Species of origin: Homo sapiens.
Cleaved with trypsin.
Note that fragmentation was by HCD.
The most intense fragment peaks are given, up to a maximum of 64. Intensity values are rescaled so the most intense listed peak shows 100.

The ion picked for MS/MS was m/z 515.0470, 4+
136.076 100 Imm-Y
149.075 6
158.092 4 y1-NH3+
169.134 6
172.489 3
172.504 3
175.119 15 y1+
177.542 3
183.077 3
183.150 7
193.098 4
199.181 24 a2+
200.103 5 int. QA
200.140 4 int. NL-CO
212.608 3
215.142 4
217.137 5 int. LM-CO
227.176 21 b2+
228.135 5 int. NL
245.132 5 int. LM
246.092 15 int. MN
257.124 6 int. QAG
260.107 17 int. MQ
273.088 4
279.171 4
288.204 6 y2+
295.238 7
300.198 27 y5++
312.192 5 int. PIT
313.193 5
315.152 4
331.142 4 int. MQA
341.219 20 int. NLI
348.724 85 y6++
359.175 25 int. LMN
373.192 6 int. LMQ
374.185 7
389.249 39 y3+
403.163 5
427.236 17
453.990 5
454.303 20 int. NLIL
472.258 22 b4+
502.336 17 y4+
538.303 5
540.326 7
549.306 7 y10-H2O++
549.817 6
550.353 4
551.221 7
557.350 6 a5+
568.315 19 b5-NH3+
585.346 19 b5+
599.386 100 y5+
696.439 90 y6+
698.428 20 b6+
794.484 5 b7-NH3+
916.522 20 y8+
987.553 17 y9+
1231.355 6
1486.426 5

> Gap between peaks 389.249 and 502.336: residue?
For a gap of 113.087, the match is leucine or isoleucine (L/I), with residue mass 113.084.

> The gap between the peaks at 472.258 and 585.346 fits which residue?
That is a gap of 113.088, so it matches leucine or isoleucine (L/I) (residue mass 113.084).

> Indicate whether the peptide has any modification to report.
Modifications to report: none.

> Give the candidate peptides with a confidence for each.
{"LLMNLILMQAGYPPITIR": "99%"}

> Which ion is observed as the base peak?
The peak at m/z 599.386 belongs to y5+, i.e. the last 5 residues (PITIR), charge 1+.

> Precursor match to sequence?
Against the calculated m/z of 515.0467, the error is +0.6 ppm.

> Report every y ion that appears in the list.
y1, y2, y3, y4, y5, y6, y8 and y9.

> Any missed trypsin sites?
There are none.